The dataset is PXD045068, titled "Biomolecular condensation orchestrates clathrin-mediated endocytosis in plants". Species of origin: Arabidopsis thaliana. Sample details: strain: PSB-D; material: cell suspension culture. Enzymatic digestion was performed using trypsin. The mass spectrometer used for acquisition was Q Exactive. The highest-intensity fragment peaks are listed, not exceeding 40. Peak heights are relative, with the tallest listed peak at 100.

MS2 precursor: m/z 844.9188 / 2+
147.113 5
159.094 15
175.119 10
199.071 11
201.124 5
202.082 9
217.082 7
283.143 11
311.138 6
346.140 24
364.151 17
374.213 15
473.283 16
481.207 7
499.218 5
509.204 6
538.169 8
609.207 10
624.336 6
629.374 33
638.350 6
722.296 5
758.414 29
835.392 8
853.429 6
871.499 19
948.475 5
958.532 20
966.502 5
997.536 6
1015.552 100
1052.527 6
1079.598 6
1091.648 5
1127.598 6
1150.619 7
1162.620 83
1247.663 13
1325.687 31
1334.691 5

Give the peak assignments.
y1 +R = 175.119, y3 +AQ = 374.213, y4 +V = 473.283, y6 +GV = 629.374, y7 +E = 758.414, y8 +L = 871.499, y9 +S = 958.532, y10 +G = 1015.552, y11 +F = 1162.620, y12 +Y = 1325.687, b2 +ES = 217.082, b3 +F = 364.151, y10-18 = 997.536, b2-18 = 199.071, b3-18 = 346.140, b4-18 = 509.204, int SL = 201.124, int FY-28 = 283.143, int FY = 311.138

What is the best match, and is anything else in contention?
{"ESFYFGSLEGVVAQR": "99%"}

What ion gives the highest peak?
For m/z 1015.552, the assignment is y10: the last 10 residues (GSLEGVVAQR), charge 1+.

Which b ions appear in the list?
b2 and b3.

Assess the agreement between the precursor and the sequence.
Error in ppm: +1.5 (calculated m/z 844.9176).

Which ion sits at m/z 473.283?
It is y4 at m/z 473.283: the last 4 residues (VAQR), charge 1+.